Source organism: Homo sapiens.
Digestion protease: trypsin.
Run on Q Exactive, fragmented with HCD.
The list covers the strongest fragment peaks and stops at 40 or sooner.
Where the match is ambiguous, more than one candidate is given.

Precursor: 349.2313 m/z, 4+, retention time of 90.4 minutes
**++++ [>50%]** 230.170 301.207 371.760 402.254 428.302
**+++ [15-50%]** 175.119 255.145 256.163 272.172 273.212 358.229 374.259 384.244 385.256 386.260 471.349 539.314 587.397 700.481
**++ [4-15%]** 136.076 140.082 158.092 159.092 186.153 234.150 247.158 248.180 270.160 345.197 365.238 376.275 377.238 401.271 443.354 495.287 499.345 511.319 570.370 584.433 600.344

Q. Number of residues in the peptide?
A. 8 residues in total.

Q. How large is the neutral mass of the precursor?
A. 1392.896 Da, which is the difference m/z − 1.00728 multiplied by 4.

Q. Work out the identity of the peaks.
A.
230.170: whole tag
402.254: b2+
428.302: y5++
371.760: y4++
301.207: b1+
175.119: y1+
539.314: b3+
471.349: IK(+229.16) internal
255.145: y2-NH3+
384.244: b2-H2O+
272.172: y2+
273.212: a1+
374.259: a2+
385.256: y3+
511.319: a3+
270.160: b3++
158.092: y1-NH3+
443.354: IK(+229.16)-CO internal
365.238: y7+++
584.433: IK(+229.16)L internal

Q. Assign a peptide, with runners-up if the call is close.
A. (+229.16)-ATHIK(+229.16)LPR
Est. probability: 99%
Other candidates: none in contention